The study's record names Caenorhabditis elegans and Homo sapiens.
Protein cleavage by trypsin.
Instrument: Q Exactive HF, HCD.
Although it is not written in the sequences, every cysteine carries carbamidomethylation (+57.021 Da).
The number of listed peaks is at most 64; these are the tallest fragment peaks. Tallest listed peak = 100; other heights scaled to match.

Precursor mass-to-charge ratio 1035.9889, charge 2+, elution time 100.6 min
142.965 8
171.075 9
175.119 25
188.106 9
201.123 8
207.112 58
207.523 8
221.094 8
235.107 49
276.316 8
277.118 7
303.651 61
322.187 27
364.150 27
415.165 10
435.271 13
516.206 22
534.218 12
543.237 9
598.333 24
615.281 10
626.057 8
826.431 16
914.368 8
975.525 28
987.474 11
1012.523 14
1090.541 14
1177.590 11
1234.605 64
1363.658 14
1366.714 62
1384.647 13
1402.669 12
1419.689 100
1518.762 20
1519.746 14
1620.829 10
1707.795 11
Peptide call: SFESTVGQGSDTYIYIFR at M+1
Confidence: 0.90
Alternative assignments: none
PTMs: none | Elemental formula: C94H136N22O31 | Calculated monoisotopic mass: 2068.9742 Da | Share of listed intensity explained: 60% | Cleavages seen: 12 of 17 | Protein: Cation-dependent mannose-6-phosphate receptor (M6PR, P20645) | Neutral mass: 2069.963 Da (M+1 peak) | Residues the ladder does not order: S1-F2, S4-T5, G7-Q8, T12-I14
Fragment assignments:
m/z 175.119: y1+
m/z 201.123: int TV
m/z 207.112: a2+
m/z 235.107: b2+
m/z 277.118: int FE
m/z 322.187: y2+
m/z 364.150: b3+
m/z 435.271: y3+
m/z 534.218: b5-H2O+
m/z 598.333: y4+
m/z 975.525: y7+
m/z 1090.541: y8+
m/z 1177.590: y9+
m/z 1234.605: y10+
m/z 1402.669: y12-NH3+
m/z 1419.689: y12+
m/z 1518.762: y13+